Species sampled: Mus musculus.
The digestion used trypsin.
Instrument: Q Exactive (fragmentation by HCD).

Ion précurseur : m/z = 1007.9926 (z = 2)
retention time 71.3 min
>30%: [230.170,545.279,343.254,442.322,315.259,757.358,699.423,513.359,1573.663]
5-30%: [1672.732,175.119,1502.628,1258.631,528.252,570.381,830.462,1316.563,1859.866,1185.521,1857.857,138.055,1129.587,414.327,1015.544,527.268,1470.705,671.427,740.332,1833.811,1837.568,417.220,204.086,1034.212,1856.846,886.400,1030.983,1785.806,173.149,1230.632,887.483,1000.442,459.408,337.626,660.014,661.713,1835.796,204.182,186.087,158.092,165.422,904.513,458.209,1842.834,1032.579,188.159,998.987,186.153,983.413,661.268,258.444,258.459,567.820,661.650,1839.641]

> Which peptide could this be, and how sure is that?
[TMT6plex]-LVAGEMGQNEPDQGGQR
Conf.: firm

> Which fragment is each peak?
y1-NH3 158.092, y1 175.119, int. GQ 186.087, tag ion 230.170, a1 315.259, b1 343.254, a2 414.327, y4 417.220, b2 442.322, b3 513.359, y5-NH3 528.252, y5 545.279, b4 570.381, a5 671.427, b5 699.423, y7-NH3 740.332, y7 757.358, b6 830.462, y8 886.400, b7 887.483, y9-NH3 983.413, precursor-H2O 2+ 998.987, y9 1000.442, b8 1015.544, b9 1129.587, y11 1185.521, a10 1230.632, b10 1258.631, y12 1316.563, b12 1470.705, y14 1502.628, y15 1573.663, y16 1672.732

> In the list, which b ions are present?
b1, b2, b3, b4, b5, b6, b7, b8, b9, b10 and b12.